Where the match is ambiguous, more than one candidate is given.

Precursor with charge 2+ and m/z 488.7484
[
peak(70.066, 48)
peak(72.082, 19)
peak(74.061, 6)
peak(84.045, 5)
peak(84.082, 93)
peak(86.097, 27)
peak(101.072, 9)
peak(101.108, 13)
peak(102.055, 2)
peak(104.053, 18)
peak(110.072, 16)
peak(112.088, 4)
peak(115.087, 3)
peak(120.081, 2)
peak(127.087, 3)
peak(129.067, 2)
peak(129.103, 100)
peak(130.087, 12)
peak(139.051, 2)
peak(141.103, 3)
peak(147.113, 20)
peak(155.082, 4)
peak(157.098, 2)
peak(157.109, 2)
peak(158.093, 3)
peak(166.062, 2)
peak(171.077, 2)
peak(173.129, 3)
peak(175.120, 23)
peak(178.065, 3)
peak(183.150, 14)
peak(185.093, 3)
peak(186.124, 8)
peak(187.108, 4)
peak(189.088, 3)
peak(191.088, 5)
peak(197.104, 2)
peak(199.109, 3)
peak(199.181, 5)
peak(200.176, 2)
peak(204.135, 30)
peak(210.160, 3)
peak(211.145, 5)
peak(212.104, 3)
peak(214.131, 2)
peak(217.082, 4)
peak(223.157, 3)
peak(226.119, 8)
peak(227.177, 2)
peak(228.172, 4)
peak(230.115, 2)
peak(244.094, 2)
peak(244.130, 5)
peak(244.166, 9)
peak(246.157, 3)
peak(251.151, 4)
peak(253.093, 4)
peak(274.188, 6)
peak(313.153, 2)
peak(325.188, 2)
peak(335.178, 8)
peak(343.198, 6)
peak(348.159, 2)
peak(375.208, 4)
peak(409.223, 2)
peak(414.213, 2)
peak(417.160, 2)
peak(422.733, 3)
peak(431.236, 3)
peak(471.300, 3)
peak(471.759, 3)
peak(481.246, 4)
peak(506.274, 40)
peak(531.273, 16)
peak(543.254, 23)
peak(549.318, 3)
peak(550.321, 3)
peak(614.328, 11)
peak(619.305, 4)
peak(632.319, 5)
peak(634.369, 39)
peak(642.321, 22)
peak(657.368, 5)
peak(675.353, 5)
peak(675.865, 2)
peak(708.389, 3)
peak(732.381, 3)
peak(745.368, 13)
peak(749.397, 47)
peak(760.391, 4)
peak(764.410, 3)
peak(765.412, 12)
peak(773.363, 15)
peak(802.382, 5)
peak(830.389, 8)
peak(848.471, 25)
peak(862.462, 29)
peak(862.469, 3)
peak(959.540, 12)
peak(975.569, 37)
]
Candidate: GRAEEVMGK
Confidence in the match: near certain
Calculated mass: 975.4808 Da; Share of listed intensity explained: 42%; Source protein: Ribosomal RNA small subunit methyltransferase G (rsmG, A0ABY3Z230); Residues: 125-133; Measured neutral mass: 975.482 Da; Stretches of unproven order: G1-R2, A3-E4
Interpreted peaks: 72.082: imm V | 84.045: imm E-18 | 84.082: imm K-17 | 101.108: imm K | 102.055: imm E | 104.053: imm M | 112.088: imm R-17 | 129.103: y1-18 | 130.087: y1-17 | 147.113: y1 | 186.124: y2-18 | 187.108: y2-17 | 197.104: b2-17 | 204.135: y2 | 214.131: b2 | 313.153: b6-17^2 | 335.178: y3 | 414.213: b4 | 543.254: b5 | 614.328: a6 | 642.321: b6 | 745.368: a7 | 773.363: b7 | 830.389: b8

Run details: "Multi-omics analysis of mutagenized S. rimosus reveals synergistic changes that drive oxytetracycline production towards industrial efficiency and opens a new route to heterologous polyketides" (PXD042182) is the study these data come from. This sample is of Streptomyces rimosus subsp. rimosus origin. Recorded for this sample: material: cells. Proteins were digested with trypsin. Mass spectrometer: Q Exactive HF. Fragment peaks have been charge-reduced to 1+ wherever their charge could be determined.